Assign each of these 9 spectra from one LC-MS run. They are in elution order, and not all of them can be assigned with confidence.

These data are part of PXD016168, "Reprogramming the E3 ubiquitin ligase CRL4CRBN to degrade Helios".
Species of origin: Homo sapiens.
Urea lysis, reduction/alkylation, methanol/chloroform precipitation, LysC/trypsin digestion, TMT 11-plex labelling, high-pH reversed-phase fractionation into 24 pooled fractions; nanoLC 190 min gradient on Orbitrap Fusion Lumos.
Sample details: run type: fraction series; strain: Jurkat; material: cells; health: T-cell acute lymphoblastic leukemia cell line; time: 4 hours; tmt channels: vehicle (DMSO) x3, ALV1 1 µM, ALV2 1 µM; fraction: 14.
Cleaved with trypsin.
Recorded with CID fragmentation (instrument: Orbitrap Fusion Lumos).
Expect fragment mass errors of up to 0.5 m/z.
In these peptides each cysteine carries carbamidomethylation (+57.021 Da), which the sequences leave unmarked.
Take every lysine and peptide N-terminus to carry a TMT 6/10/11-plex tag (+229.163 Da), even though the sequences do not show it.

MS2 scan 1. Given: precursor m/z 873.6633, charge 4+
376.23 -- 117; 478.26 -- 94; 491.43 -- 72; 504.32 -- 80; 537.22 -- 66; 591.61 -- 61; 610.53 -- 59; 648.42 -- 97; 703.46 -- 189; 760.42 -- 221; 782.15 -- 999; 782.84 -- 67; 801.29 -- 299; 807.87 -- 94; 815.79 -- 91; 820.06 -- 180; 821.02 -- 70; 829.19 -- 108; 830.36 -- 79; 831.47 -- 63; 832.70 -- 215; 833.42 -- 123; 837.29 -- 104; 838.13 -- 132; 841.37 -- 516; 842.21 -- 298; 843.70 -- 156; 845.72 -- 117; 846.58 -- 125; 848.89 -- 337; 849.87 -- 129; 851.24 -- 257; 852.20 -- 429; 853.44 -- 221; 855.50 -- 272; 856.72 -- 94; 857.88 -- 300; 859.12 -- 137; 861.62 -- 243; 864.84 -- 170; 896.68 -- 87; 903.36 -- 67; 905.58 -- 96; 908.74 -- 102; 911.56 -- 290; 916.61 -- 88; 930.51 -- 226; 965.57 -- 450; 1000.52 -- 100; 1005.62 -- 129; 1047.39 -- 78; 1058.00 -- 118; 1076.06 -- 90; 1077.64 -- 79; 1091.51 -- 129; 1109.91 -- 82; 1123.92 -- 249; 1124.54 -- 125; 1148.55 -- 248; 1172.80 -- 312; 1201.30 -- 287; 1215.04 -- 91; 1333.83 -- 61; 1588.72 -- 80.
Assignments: 782.15 y23+++ or b13++; 801.29 y24+++; 851.24 y16++; 855.50 b6-H2O; 908.74 y17++; 965.57 y19++; 1000.52 y30+++; 1047.39 y20++; 1091.51 b8; 1123.92 y22++; 1148.55 b9; 1172.80 y23++; 1201.30 y24++
Peptide call: M(diox)TPQGPSMGPPGYGGNPSVRPGLAQSGM(ox)DQSR (very low, 35%); else MTPQGPSM(diox)GPPGYGGNPSVRPGLAQSGM(ox)DQSR (very low, 5%)
These differ only in where the modification sits.

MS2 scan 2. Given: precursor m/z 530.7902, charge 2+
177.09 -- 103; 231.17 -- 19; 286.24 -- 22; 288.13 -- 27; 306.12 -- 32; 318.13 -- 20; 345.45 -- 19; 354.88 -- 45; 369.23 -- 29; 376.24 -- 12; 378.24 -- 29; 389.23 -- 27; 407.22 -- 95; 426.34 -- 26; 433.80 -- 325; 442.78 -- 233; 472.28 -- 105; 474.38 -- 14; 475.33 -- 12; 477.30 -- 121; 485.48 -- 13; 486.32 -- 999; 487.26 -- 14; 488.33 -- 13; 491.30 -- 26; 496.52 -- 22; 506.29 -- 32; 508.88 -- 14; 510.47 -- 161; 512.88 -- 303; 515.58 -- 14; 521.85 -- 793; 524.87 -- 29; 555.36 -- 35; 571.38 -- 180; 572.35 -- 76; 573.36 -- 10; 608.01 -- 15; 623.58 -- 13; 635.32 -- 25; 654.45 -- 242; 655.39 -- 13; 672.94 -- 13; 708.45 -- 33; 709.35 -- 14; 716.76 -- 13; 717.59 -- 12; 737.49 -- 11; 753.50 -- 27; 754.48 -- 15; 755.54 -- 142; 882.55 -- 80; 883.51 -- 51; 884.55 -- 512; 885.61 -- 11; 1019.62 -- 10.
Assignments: 177.09 y2; 288.13 y3-H2O; 306.12 y3; 389.23 y4-H2O; 407.22 y4; 426.34 b2; 506.29 y5; 521.85 parent-H2O++; 555.36 b3; 635.32 y6; 654.45 b4; 655.39 b4 M+1; 755.54 b5; 884.55 b6; 885.61 b6 M+1
Peptide call: PVEVTESA (high, 99%)

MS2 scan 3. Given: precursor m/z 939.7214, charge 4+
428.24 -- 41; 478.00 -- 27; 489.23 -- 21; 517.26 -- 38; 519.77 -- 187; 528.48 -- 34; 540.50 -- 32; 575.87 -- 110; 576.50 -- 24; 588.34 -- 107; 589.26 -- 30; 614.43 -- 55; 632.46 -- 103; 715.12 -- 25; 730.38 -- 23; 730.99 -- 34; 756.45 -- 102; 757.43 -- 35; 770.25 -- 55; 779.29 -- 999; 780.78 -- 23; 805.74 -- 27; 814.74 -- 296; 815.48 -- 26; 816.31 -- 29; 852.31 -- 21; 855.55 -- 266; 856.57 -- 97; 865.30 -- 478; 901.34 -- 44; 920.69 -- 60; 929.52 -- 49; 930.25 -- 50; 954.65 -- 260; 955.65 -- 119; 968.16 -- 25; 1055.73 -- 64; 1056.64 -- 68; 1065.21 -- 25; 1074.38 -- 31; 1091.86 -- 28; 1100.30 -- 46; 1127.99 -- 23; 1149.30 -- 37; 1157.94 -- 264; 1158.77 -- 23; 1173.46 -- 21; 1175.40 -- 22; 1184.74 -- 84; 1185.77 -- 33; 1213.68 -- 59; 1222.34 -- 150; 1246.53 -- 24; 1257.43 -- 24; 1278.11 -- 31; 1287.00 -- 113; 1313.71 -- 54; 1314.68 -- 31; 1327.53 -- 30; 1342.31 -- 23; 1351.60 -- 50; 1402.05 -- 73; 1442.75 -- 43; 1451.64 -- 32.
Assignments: 517.26 b3; 575.87 y8++; 588.34 b4; 589.26 b4 M+1; 614.43 y3; 632.46 y9++; 756.45 b6; 757.43 b6 M+1; 779.29 y12++; 814.74 y13++; 855.55 b7; 856.57 b7 M+1; 865.30 y14++; 954.65 b8; 955.65 b8 M+1; 1055.73 b9; 1065.21 b18++; 1157.94 y19++; 1184.74 b10; 1185.77 b10 M+1; 1222.34 y20++; 1287.00 y21++; 1313.71 b11; 1314.68 b11 M+1; 1442.75 b12
Peptide call: GTEAPAVVTEEED(-h2o)DDEETAPPVIAPRPDHTK (very low, 35%); else GTEAPAVVTEEEDD(-h2o)DEETAPPVIAPRPDHTK (very low, 20%); else GTEAPAVVTEEEDDD(-h2o)EETAPPVIAPRPDHTK (very low, 20%); else GTEAPAVVTEEEDDDE(-h2o)ETAPPVIAPRPDHTK (very low, 5%)
These differ only in where the modification sits.

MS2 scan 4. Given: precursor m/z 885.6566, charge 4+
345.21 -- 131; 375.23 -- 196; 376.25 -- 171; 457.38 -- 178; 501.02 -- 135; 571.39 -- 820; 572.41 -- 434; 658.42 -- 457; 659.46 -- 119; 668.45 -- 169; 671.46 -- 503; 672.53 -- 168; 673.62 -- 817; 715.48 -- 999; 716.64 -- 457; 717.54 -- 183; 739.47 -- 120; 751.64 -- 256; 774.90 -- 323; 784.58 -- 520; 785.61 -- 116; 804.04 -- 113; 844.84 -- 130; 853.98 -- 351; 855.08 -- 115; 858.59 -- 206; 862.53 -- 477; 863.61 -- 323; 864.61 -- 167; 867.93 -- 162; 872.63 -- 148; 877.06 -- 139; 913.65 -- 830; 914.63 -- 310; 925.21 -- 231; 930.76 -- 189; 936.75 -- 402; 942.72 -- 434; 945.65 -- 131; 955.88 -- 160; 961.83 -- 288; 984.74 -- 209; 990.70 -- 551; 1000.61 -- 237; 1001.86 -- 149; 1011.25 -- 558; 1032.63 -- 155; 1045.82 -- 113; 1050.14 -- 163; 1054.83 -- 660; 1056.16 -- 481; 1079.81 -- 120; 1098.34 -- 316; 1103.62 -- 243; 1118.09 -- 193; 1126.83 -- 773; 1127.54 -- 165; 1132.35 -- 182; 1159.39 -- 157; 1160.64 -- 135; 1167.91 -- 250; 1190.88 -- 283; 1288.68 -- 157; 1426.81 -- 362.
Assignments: 375.23 y3; 457.38 y4-NH3 or b7++; 501.02 b8++; 571.39 y5; 658.42 y6; 659.46 y6 M+1; 671.46 b5; 672.53 b5 M+1; 715.48 y7; 716.64 y7 M+1; 784.58 b6; 785.61 b6 M+1; 862.53 y8; 863.61 y8 M+1; 913.65 b7; 914.63 b7 M+1; 925.21 y17++; 990.70 y9; 1000.61 b8; 1011.25 y19++; 1054.83 y20++; 1098.34 y21++; 1126.83 y22++; 1132.35 b20++; 1160.64 b9; 1167.91 b21++; 1190.88 y23++; 1288.68 b10
Peptide call: GGVEVLESCQGSSN(deam)GAQDQEASEQFGSPVAER (medium, 65%); else GGVEVLESCQGSSNGAQDQ(deam)EASEQFGSPVAER (very low, 5%); else GGVEVLESCQGSSNGAQ(deam)DQEASEQFGSPVAER (very low, 5%)
These differ only in where the modification sits.

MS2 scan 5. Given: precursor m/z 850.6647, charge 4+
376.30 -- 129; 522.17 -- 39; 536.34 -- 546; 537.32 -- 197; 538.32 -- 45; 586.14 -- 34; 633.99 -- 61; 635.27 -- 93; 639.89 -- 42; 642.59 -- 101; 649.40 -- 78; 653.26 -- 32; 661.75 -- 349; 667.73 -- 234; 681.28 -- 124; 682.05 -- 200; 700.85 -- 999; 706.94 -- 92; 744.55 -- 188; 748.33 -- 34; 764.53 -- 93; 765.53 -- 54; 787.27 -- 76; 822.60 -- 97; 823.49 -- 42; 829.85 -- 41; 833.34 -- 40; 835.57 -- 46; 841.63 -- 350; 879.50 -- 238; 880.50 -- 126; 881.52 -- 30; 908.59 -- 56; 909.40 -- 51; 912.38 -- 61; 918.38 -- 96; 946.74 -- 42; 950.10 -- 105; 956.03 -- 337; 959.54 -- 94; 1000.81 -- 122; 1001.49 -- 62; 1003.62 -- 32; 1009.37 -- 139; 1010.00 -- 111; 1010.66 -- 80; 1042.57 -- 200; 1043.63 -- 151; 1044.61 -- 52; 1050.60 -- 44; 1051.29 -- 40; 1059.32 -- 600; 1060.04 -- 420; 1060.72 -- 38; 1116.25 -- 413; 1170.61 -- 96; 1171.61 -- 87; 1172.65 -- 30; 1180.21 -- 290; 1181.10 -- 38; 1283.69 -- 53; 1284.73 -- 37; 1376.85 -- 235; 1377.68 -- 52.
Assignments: 376.30 y1; 536.34 y2; 537.32 y2 M+1; 642.59 y8++; 649.40 y3; 681.28 b10++; 764.53 y4; 765.53 y4 M+1; 822.60 b13++; 879.50 y5; 880.50 y5 M+1; 908.59 b15++; 950.10 b16-H2O++; 1009.37 b17++; 1042.57 y6; 1043.63 y6 M+1; 1059.32 b18++; 1170.61 y7; 1171.61 y7 M+1; 1283.69 y8; 1284.73 y8 M+1
Peptide call: SLNNCAAHYTPNAGDTTVLQYDDICK (high, 99%)

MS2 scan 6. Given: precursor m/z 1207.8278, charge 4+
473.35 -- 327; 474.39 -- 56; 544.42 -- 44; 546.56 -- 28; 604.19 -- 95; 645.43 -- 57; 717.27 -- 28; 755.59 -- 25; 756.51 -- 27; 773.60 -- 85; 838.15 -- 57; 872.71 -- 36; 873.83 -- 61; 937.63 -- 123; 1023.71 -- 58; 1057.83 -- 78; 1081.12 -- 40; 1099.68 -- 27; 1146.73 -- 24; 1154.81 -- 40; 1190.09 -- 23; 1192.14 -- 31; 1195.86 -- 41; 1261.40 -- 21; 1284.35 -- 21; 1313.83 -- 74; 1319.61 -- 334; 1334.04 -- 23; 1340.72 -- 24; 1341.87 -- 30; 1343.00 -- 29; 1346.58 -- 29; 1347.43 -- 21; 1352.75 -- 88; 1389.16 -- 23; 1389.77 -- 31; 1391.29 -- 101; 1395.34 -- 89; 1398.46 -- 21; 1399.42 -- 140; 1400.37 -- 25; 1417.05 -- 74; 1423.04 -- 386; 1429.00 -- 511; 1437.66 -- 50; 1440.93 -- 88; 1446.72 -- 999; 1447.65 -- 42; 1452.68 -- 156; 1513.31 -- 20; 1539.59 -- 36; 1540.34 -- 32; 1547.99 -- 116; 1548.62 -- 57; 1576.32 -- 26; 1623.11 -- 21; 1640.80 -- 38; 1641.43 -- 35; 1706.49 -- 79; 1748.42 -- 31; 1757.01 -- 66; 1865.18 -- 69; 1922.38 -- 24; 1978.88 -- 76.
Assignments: 473.35 y2; 474.39 y2 M+1; 544.42 y3; 546.56 b5++; 604.19 b6++; 645.43 y4; 755.59 y5-H2O; 756.51 y5-NH3; 773.60 y5; 838.15 b10++; 872.71 y6; 937.63 b12++; 1023.71 b14++; 1081.12 b15++; 1099.68 y8; 1154.81 b16++; 1284.35 b18++; 1341.87 b19++; 1399.42 b20++; 1417.05 y11; 1547.99 y12 or b23++; 1576.32 b24++; 1640.80 b25++; 1706.49 b26++; 1757.01 b27++; 1865.18 b29++
Peptide call: EFEVKDPELEAQGDDM(ox)VCDDPEAGEMTSENLVQTAPK at M+1 (fairly high, 95%)

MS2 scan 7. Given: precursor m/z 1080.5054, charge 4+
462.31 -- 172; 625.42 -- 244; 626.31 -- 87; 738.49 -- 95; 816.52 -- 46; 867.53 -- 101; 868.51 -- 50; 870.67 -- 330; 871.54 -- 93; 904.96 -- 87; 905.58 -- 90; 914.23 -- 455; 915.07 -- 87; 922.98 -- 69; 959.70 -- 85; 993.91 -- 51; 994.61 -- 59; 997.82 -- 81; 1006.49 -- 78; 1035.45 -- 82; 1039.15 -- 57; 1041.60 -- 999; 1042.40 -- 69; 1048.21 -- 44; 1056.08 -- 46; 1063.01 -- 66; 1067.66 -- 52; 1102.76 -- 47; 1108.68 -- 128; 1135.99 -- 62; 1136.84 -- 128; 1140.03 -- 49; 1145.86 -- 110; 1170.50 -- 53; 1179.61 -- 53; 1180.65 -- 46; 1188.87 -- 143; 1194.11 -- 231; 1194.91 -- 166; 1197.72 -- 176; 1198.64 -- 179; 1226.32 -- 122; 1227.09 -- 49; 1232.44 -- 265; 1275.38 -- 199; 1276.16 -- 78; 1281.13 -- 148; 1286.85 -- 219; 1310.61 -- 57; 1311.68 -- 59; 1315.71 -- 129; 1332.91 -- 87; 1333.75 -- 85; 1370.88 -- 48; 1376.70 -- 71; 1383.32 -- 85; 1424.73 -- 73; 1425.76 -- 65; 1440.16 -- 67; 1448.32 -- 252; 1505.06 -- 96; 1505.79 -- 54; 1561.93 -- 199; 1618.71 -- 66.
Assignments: 462.31 y4; 625.42 y5; 626.31 y5 M+1; 738.49 y6; 816.52 b6; 867.53 y7; 868.51 y7 M+1; 870.67 b15++; 914.23 b16++; 1006.49 b18++; 1136.84 b20++; 1179.61 y10-H2O; 1194.11 b21++; 1197.72 y10; 1281.13 y22-H2O++; 1310.61 y11; 1311.68 y11 M+1; 1376.70 b11; 1424.73 y12; 1425.76 y12 M+1; 1448.32 b25++; 1505.06 b26++; 1561.93 b27++; 1618.71 b28++
Peptide call: TSPLTSPTN(deam)CSHGGLSPSM(ox)LDYDTENLNSEEIYSSLR (medium, 70%); else TSPLTSPTNCSHGGLSPSM(ox)LDYDTENLNSEEIYSSLR at M+1 (very low, 15%)
Either deamidation, or the instrument picked a heavier isotope.

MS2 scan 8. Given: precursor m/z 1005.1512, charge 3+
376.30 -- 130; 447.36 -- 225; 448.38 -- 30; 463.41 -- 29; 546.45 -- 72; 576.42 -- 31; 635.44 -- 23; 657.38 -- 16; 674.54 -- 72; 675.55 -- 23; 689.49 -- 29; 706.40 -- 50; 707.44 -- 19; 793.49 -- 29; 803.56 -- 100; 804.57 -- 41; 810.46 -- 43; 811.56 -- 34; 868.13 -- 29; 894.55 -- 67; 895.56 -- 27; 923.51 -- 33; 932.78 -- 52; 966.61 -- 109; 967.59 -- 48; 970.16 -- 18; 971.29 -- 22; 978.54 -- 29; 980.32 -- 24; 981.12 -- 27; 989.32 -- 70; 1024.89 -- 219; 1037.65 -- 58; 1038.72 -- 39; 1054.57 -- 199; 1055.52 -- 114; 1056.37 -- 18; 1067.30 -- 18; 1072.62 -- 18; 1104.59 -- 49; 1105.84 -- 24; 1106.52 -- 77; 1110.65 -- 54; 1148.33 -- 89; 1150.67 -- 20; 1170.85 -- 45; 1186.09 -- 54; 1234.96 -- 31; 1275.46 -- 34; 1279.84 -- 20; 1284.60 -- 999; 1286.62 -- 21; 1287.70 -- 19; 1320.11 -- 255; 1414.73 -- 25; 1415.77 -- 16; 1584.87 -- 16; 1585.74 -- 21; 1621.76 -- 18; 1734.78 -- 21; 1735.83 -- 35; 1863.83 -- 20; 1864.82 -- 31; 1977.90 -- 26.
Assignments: 376.30 y1; 447.36 y2; 448.38 y2 M+1; 546.45 y3; 635.44 b3; 674.54 y4; 675.55 y4 M+1; 706.40 b4; 707.44 b4 M+1; 793.49 b5; 803.56 y5; 804.57 y5 M+1; 868.13 b13++; 894.55 b6; 895.56 b6 M+1; 966.61 y6; 967.59 y6 M+1; 1024.89 b16++; 1037.65 y7; 1038.72 y7 M+1; 1054.57 b7; 1055.52 b7 M+1; 1150.67 y8; 1279.84 y9; 1621.76 b12; 1734.78 b13; 1863.83 b14
Peptide call: EEFASTCPDD(-h2o)EEIELAYEQVAK (very low, 35%); else EEFASTCPD(-h2o)DEEIELAYEQVAK (very low, 35%); else EEFASTCPDDEE(-h2o)IELAYEQVAK (very low, 10%); else EEFASTCPDDE(-h2o)EIELAYEQVAK (very low, 10%)
These differ only in where the modification sits.

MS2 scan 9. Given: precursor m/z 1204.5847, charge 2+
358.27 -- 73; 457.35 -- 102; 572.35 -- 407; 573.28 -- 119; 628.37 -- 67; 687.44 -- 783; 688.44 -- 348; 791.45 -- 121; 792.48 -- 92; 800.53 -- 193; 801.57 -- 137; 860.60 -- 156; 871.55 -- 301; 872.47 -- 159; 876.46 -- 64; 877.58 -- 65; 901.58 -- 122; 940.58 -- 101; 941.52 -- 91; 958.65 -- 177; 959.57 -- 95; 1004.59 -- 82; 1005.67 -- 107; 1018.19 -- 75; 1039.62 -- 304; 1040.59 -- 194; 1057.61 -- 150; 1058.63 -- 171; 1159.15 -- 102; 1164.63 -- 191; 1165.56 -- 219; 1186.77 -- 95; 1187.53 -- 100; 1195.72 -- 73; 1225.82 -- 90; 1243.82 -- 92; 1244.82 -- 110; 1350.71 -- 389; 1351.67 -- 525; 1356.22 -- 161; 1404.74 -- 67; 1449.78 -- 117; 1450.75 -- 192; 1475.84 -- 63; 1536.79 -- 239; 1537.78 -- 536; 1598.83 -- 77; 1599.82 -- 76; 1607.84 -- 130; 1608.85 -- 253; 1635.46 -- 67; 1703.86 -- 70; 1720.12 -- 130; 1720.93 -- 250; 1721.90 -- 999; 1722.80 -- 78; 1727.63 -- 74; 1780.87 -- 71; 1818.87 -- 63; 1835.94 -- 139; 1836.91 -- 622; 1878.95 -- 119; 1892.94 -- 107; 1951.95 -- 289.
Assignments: 358.27 b1; 457.35 b2; 572.35 b3; 573.28 b3 M+1; 687.44 b4; 688.44 b4 M+1; 800.53 b5; 871.55 b6; 872.47 b6 M+1; 876.46 y7; 940.58 b7-H2O; 958.65 b7; 959.57 b7 M+1; 1004.59 y8; 1039.62 b8-H2O; 1057.61 b8; 1164.63 y9; 1225.82 b9-H2O; 1243.82 b9; 1350.71 y10; 1449.78 y11; 1536.79 y12; 1607.84 y13; 1703.86 y14-NH3; 1720.93 y14; 1818.87 y15-NH3; 1835.94 y15
Peptide call: QVDDLASVWCQCGELELR at M+1 (high, 99%)